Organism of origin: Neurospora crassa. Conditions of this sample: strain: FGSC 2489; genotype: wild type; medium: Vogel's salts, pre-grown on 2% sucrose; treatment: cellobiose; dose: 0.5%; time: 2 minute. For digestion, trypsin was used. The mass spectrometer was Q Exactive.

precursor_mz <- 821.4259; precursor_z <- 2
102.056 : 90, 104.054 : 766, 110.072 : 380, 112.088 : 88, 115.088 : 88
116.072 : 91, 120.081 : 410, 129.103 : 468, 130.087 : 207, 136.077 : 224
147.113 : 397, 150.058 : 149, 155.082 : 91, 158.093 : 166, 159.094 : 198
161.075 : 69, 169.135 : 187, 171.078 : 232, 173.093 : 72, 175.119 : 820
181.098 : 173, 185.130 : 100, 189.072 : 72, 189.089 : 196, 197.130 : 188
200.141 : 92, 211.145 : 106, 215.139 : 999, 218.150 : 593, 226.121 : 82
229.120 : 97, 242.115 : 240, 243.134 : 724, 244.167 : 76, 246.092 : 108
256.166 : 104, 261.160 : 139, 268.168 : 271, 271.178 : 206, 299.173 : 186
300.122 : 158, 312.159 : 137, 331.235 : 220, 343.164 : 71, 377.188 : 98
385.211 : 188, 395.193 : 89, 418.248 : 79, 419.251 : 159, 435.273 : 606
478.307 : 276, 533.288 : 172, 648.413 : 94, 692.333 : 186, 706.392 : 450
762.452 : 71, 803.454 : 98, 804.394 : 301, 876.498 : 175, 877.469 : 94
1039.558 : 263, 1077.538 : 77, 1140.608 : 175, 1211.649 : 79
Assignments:
147.113 → y1
218.150 → y2
331.235 → y3
478.307 → y4
648.413 → y6
762.452 → y7
876.498 → y8
1039.558 → y9
1140.608 → y10
1211.649 → y11
243.134 → b2
129.103 → y1-H2O
130.087 → y1-NH3
200.141 → y2-H2O
312.159 → b3-H2O
215.139 → a2
102.056 → immonium E
120.081 → immonium F
136.077 → immonium Y
Best match: LESTATYNNGLFIAK - 0.99
Theoretical neutral mass: 1640.8410 Da | Intensity explained: 40% | Backbone bonds with an ion: 11 of 14 | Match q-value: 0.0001 | Species: Neurospora crassa